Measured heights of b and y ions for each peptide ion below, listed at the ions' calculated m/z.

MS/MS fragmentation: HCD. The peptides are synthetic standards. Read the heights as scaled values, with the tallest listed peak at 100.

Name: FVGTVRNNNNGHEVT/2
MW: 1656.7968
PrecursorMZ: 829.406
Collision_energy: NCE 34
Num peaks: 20
110.071 90 immonium H
120.066 4 y1
247.144 18 b2
304.166 6 b3
405.213 4 b4
485.235 10 y4
542.257 6 y5
655.821 76 b12(2+)
660.383 9 b6
706.337 42 y13(2+)
720.342 100 b13(2+)
755.871 13 y14(2+)
769.877 17 b14(2+)
774.426 6 b7
888.469 6 b8
1002.512 14 b9
1116.554 27 b10
1173.576 96 b11
1310.635 8 b12
1411.667 16 y13

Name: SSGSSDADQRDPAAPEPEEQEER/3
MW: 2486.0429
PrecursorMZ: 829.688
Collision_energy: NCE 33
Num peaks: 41
175.071 12 b2
175.119 9 y1
232.093 4 b3
304.162 10 y2
319.125 6 b4
406.157 1 b5
433.204 2 y3
458.704 51 y7(2+)
521.184 2 b6
553.721 5 b11(2+)
561.263 8 y4
571.752 19 y9(2+)
592.221 1 b7
602.247 3 b12(2+)
607.270 6 y10(2+)
637.766 5 b13(2+)
673.284 5 b14(2+)
690.305 13 y5
691.315 5 y12(2+)
707.248 1 b8
819.348 8 y6
826.879 3 y14(2+)
890.908 15 y15(2+)
899.380 3 b18(2+)
916.401 100 y7
948.422 5 y16(2+)
983.940 9 y17(2+)
991.408 3 b10
1041.454 7 y18(2+)
1045.443 10 y8
1084.970 8 y19(2+)
1106.434 13 b11
1128.486 3 y20(2+)
1142.496 70 y9
1156.997 9 y21(2+)
1213.533 7 y10
1274.524 8 b13
1284.570 2 y11
1345.562 29 b14
1381.623 7 y12
1571.657 2 b16

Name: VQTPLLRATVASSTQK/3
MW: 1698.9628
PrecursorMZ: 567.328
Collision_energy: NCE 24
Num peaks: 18
147.113 2 y1
228.134 31 b2
275.171 1 y2
329.182 12 b3
360.698 1 y7(2+)
411.222 1 y8(2+)
463.251 1 y4
490.798 1 b9(2+)
524.791 1 y10(2+)
550.283 3 y5
581.333 1 y11(2+)
621.320 4 y6
637.875 2 y12(2+)
686.401 60 y13(2+)
720.389 2 y7
736.925 100 y14(2+)
800.954 8 y15(2+)
821.436 1 y8

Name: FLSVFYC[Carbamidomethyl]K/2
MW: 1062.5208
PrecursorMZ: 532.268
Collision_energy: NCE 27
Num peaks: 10
147.113 9 y1
261.160 39 b2
307.143 10 y2
348.192 8 b3
458.733 2 y7(2+)
470.207 10 y3
617.275 22 y4
716.344 12 y5
803.376 100 y6
916.460 8 y7

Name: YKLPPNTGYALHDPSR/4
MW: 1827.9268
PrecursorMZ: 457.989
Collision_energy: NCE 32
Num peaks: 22
175.119 35 y1
180.106 9 y3(2+)
262.151 4 y2
292.166 14 b2
306.148 34 y5(2+)
359.204 100 y3
362.690 9 y6(2+)
398.209 32 y7(2+)
405.250 17 b3
474.231 28 y4
475.569 18 y13(3+)
479.741 15 y8(2+)
502.302 14 b4
508.251 21 y9(2+)
558.775 19 y10(2+)
611.290 44 y5
664.323 5 y12(2+)
712.849 8 y13(2+)
713.398 7 b6
724.374 10 y6
795.411 15 y7
1015.496 5 y9

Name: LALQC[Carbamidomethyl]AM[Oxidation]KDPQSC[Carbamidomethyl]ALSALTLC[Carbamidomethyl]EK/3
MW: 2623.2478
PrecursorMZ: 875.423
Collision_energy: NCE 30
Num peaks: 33
147.113 10 y1
185.128 50 b2
276.155 5 y2
298.213 16 b3
426.271 10 b4
436.186 45 y3
524.252 16 b9(2+)
549.270 26 y4
572.778 11 b10(2+)
586.302 5 b5
633.315 4 y11(2+)
636.807 8 b11(2+)
650.318 48 y5
657.339 6 b6
680.323 12 b12(2+)
760.339 4 b13(2+)
763.402 37 y6
789.387 17 y14(2+)
795.857 10 b14(2+)
804.374 7 b7
834.439 38 y7
910.948 11 y16(2+)
921.471 100 y8
932.469 6 b8
1019.984 8 y18(2+)
1034.555 44 y9
1047.496 38 b9
1099.999 12 y19(2+)
1105.592 29 y10
1265.623 16 y11
1272.608 9 b11
1352.655 23 y12
1577.766 13 y14

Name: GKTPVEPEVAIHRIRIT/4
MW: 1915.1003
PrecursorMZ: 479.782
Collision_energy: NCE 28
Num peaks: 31
120.066 5 y1
186.124 4 b2
192.616 1 b4(2+)
242.150 1 b5(2+)
287.171 2 b3
306.671 4 b6(2+)
327.210 1 y8(3+)
329.722 1 y5(2+)
355.198 1 b7(2+)
360.233 1 y9(3+)
384.224 9 b4
389.251 1 y3
398.251 1 y6(2+)
419.719 1 b8(2+)
420.231 1 b12(3+)
435.598 70 y11(3+)
454.793 3 y7(2+)
469.253 1 b9(2+)
483.293 13 b5
490.312 15 y8(2+)
502.335 1 y4
539.846 27 y9(2+)
543.986 2 y14(3+)
577.669 2 y15(3+)
604.367 18 y10(2+)
612.335 7 b6
629.843 1 b12(2+)
652.893 100 y11(2+)
717.415 7 y12(2+)
766.949 1 y13(2+)
838.430 1 b8